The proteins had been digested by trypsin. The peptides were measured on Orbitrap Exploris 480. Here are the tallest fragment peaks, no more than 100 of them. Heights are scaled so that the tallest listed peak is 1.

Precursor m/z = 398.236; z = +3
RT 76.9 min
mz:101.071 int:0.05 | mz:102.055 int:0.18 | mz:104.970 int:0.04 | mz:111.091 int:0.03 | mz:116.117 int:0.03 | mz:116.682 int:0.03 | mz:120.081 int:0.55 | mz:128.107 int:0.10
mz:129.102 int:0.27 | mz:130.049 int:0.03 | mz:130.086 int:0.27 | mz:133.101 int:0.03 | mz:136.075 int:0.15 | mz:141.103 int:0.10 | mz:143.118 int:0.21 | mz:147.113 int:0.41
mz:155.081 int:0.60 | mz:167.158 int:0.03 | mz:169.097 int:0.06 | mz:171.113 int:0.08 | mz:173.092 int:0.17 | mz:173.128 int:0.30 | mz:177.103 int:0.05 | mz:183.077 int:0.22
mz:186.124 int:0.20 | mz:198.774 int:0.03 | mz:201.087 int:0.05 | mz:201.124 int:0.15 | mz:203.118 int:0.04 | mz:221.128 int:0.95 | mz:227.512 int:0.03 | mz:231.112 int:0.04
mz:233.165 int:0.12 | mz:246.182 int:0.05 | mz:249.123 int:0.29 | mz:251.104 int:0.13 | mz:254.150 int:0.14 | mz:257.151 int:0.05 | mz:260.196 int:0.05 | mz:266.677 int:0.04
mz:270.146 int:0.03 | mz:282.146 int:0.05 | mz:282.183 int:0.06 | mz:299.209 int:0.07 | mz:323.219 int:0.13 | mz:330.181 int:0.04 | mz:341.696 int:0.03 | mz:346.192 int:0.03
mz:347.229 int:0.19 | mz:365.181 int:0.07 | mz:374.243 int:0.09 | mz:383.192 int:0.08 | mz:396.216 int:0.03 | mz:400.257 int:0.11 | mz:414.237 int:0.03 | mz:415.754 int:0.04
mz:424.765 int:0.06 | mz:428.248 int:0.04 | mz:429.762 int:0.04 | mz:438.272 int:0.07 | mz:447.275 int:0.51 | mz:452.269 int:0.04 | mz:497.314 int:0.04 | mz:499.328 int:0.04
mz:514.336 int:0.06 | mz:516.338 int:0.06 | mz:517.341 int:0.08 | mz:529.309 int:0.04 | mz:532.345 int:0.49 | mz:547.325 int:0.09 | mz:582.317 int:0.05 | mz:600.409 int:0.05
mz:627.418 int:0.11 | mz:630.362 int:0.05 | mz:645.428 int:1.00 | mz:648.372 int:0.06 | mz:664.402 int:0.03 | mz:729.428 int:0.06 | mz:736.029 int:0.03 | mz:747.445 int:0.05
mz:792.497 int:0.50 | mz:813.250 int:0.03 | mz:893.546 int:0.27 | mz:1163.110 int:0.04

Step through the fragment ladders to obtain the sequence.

The neutral mass calculated from the precursor m/z 398.236 and charge 3+ is 1191.686 Da.

y ladder, starting at 19.018 for water plus a proton, read from the C-terminus:
y1 147.113: +128.095 = K
y2 246.182: +99.069 = V
y3 347.229: +101.047 = T
y4 532.345: +185.116 = K(+57.02)
y5 645.428: +113.083 = L/I
y6 792.497: +147.069 = F
y7 893.546: +101.049 = T
Last y ion to MH+: 299.15 = a gap (could be L/I + W, in either order)

Partial sequence: [gap 299.15]TFLK[Carbamidomethyl]TVK. Read L as L or I.

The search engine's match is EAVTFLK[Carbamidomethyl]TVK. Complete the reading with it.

- EAV: calculated 299.148, observed 299.15
Whole peptide: calculated 1191.686 Da, measured 1191.686.

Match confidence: 0.90
Fragment matches:
y5+: 645.428
internal TF-CO: 221.128
immonium F: 120.081
y7++: 447.275
y6+: 792.497
y4+: 532.345
y1+: 147.113
internal VT-CO: 173.128
internal TF: 249.123
y1-NH3+: 130.086
y7+: 893.546
y1-H2O+: 129.102
b2-H2O+: 183.077
internal AV-CO: 143.118
y3+: 347.229
a1+: 102.055
a2+: 173.092
internal VT: 201.124
y5++: 323.219
y5-H2O+: 627.418
internal LK[Carbamidomethyl]T: 400.257
internal TFLK[Carbamidomethyl]: 547.325
internal AV: 171.113
b4-H2O+: 383.192
y7-H2O++: 438.272
internal LK[Carbamidomethyl]: 299.209
y4-H2O+: 514.336
b2+: 201.087
b3-H2O+: 282.146
y2+: 246.182
internal TF-H2O: 231.112
y4++: 266.677
internal LK[Carbamidomethyl]TV: 499.328